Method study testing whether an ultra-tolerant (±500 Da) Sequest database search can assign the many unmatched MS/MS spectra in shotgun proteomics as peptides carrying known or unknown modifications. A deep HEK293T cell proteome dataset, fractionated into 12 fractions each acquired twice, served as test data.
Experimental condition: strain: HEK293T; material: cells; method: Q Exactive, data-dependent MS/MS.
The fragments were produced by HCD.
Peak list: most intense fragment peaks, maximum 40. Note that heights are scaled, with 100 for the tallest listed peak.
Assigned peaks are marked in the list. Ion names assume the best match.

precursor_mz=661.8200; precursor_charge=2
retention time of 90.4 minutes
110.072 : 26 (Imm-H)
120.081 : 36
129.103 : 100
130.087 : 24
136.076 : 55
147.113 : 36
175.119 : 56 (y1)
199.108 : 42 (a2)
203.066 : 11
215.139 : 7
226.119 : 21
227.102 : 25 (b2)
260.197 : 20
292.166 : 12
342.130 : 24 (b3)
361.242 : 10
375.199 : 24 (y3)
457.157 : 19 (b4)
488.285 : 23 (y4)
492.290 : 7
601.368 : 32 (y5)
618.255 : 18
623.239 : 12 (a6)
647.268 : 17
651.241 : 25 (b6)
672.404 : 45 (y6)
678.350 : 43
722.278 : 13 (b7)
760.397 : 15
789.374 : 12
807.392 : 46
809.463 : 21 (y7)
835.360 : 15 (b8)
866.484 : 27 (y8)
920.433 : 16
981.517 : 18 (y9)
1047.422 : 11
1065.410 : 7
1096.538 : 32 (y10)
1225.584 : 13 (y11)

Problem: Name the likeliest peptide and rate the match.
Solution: PEDDGHALLAER
Probability correct: 99%

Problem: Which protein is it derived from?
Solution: A-kinase anchor protein 12 (AKAP12, Q02952), residues 1676 to 1687.